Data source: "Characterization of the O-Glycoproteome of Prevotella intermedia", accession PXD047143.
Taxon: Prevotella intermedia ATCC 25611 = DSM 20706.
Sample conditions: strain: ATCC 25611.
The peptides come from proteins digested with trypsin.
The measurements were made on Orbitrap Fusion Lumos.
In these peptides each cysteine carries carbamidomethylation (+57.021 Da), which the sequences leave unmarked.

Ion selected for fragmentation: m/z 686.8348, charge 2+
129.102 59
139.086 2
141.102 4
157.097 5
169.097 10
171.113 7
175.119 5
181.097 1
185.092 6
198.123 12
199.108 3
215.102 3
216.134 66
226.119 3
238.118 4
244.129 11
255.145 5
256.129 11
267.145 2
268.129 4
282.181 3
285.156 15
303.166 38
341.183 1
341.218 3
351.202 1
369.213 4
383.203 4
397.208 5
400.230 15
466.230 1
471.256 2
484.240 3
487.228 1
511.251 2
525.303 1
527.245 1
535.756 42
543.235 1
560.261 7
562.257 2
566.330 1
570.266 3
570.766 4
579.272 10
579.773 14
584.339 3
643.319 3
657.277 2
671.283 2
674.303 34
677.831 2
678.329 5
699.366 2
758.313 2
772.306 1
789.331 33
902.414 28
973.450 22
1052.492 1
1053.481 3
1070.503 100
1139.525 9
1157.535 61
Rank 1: SKSPALDNCPQR, 99%
Calculated mass: 1371.6565 Da
Explained intensity: 61%
Precursor neutral mass: 1371.655 Da
Residues the ladder does not order: P4-A5, P10-Q11
Fragment matches:
141.102 → internal PA-CO
157.097 → internal SP-CO
169.097 → internal PA
175.119 → y(1)
185.092 → internal SP
198.123 → b(2)-H2O
199.108 → b(2)-NH3
216.134 → b(2)
226.119 → internal PQ
238.118 → internal SPA-H2O
256.129 → internal SPA
282.181 → internal PAL
285.156 → b(3)-H2O
303.166 → b(3)
341.183 → b(7)-H2O++
369.213 → internal SPAL
383.203 → y(3)-NH3
397.208 → internal PALD
400.230 → y(3)
471.256 → b(5)
487.228 → b(9)++
511.251 → internal PALDN
543.235 → y(4)-NH3
560.261 → y(4)
566.330 → b(6)-H2O
570.266 → y(10)-H2O++
570.766 → y(10)-H2O++ 13C
579.272 → y(10)++
579.773 → y(10)++ 13C
584.339 → b(6)
643.319 → y(11)++
657.277 → y(5)-NH3
671.283 → internal PALDNC
674.303 → y(5)
677.831 → prec-H2O++
699.366 → b(7)
772.306 → y(6)-NH3
789.331 → y(6)
902.414 → y(7)
1139.525 → y(10)-H2O
1157.535 → y(10)